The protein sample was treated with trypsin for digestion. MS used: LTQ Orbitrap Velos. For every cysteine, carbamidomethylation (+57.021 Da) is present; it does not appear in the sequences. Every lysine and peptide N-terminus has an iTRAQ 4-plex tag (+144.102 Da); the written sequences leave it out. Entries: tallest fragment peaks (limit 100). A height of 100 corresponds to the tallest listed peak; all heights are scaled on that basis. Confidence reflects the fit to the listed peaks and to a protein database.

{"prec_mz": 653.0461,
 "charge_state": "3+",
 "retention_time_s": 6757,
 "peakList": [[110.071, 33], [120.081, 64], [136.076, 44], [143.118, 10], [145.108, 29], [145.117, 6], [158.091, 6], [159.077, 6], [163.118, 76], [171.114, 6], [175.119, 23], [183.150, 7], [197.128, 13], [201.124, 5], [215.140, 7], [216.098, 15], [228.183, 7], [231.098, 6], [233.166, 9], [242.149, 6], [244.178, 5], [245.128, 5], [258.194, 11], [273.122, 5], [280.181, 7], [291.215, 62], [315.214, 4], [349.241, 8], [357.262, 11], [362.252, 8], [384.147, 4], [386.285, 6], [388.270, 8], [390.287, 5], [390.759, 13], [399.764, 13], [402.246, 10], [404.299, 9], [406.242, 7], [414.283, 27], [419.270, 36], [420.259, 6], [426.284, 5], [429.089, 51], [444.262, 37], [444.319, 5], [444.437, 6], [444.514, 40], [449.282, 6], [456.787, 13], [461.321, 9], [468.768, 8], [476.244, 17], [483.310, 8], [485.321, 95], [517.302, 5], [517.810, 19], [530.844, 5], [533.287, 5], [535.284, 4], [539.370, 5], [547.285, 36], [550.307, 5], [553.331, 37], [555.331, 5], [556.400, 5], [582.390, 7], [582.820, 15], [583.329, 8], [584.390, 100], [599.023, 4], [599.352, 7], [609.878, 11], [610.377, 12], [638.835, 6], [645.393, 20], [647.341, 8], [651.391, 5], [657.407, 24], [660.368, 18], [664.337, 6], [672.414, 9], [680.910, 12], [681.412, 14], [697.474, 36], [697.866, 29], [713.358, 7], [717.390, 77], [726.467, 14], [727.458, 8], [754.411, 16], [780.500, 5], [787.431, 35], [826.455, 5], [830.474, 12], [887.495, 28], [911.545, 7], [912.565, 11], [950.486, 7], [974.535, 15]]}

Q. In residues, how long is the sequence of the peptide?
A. Number of residues: 20.

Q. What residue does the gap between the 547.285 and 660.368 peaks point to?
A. With a residue mass of 113.084, leucine or isoleucine (L/I) matches the gap of 113.083.

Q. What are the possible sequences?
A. GLVAVITGGASGLGLATAER (confident)

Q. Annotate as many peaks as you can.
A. 158.091 [y1-NH3+], 175.119 [y1+], 216.098 [internal-TGG], 242.149 [internal-GLA], 273.122 [internal-GGAS], 315.214 [b2+], 386.285 [a3+], 414.283 [b3+], 476.244 [y4+], 485.321 [b4+], 547.285 [y5+], 584.390 [b5+], 660.368 [y6+], 697.474 [b6+], 717.390 [y7+], 830.474 [y8+], 887.495 [y9+], 912.565 [b9+], 974.535 [y10+]

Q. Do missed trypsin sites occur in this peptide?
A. No, none.

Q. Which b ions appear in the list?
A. b2, b3, b4, b5, b6 and b9.

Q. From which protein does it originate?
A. 3-hydroxyacyl-CoA dehydrogenase type-2 (HSD17B10, Q99714), residues 10 to 29.

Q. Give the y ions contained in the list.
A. y1, y4, y5, y6, y7, y8, y9 and y10.